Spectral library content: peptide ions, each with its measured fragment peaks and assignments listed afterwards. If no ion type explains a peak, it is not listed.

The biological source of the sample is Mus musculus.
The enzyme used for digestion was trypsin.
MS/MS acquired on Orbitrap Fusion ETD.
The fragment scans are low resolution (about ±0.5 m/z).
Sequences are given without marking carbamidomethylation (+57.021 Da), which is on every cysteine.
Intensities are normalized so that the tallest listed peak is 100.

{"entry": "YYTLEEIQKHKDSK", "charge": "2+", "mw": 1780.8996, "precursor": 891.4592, "peak_list": {"428.00": [14, "b(3)"],"614.30": [59, "y(5)"],"775.02": [70, "b(12)²⁺"],"870.50": [45, "y(7)"],"882.66": [100, "p-H2O²⁺"],"983.58": [29, "y(8)"],"1040.51": [22, "b(8)"],"1241.65": [30, "y(10)"],"1287.69": [18, "b(10)-H2O"],"1288.65": [29, "b(10)-NH3"],"1433.61": [19, "b(11)"]}}
Confidence: 99%

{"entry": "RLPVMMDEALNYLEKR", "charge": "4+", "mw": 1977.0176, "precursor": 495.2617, "peak_list": {"299.29": [8, "b(5)²⁺"],"364.83": [16, "b(6)²⁺"],"422.35": [9, "b(7)²⁺"],"461.40": [44, "y(11)³⁺"],"466.28": [49, "b(4)"],"467.29": [16, "b(4) isotope"],"468.46": [31, "y(7)²⁺"],"486.67": [33, "b(8)²⁺"],"568.48": [29, "y(9)²⁺"],"597.29": [54, "b(5)"],"598.31": [22, "b(5) isotope"],"625.97": [100, "y(10)²⁺"],"691.53": [84, "y(11)²⁺"],"728.34": [9, "b(6)"],"757.07": [17, "y(12)²⁺"]}}
Confidence: 99%